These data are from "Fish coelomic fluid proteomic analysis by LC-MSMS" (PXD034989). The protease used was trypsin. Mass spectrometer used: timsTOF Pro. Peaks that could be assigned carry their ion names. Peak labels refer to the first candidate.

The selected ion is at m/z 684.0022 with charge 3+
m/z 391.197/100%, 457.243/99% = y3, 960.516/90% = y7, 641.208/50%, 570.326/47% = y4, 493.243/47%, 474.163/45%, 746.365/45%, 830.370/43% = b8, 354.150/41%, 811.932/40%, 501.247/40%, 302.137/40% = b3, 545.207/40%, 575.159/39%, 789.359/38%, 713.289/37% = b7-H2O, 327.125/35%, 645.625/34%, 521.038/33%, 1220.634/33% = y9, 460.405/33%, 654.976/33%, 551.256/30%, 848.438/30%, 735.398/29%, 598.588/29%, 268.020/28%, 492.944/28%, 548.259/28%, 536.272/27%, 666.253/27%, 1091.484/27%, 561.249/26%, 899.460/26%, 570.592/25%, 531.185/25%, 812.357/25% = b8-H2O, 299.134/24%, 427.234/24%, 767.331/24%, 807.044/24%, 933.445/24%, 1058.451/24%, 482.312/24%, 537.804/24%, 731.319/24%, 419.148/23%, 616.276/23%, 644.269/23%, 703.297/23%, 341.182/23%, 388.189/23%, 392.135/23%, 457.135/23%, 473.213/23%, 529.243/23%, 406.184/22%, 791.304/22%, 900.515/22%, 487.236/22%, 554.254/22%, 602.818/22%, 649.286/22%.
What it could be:
- SVDPNM[Oxidation]AVM[Oxidation]LLNYLYFK	90%
Modifications: oxidation on M6 and oxidation on M9 | Molecular formula: C94H144N20O27S2 | Calculated monoisotopic mass: 2048.9951 Da | Error: -5.0 ppm | Cleavages seen: 5 of 16 | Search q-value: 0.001 | Order not fixed by the main ion series: S1-D3, P4-V8, M9-L10, L11-Y13, Y15-K17